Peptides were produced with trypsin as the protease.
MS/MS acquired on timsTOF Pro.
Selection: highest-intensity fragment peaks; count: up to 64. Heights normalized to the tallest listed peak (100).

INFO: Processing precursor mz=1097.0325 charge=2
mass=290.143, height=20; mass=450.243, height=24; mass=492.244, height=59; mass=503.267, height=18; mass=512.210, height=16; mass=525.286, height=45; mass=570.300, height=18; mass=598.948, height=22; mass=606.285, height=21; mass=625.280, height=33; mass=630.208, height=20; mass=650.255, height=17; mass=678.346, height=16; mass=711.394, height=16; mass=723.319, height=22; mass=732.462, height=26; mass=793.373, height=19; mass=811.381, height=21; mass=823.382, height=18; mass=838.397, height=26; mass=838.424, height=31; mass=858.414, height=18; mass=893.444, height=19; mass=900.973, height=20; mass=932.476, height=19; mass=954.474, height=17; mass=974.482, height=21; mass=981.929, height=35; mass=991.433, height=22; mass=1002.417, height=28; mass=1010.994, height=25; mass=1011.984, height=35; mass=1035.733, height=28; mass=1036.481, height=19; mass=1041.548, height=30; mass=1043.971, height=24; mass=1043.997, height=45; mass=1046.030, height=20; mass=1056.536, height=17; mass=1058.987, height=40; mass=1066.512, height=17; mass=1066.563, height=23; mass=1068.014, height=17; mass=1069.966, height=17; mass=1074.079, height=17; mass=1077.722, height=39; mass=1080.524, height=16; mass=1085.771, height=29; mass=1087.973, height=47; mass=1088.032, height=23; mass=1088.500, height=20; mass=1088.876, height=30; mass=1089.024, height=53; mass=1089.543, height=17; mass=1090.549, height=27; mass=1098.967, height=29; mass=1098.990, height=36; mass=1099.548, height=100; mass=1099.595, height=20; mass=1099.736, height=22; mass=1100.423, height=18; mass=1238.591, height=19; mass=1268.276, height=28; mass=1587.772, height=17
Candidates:
* (cam)-IGTYNPNTNPATVDLNFER - uncertain
Peak annotations: 678.346 [y5]; 793.373 [y6]; 1587.772 [y14]; 1011.984 [y18²⁺]; 492.244 [b4]; 606.285 [b5]; 974.482 [y17-H2O²⁺]; 1088.032 [p-H2O²⁺]; 1088.500 [p-NH3²⁺]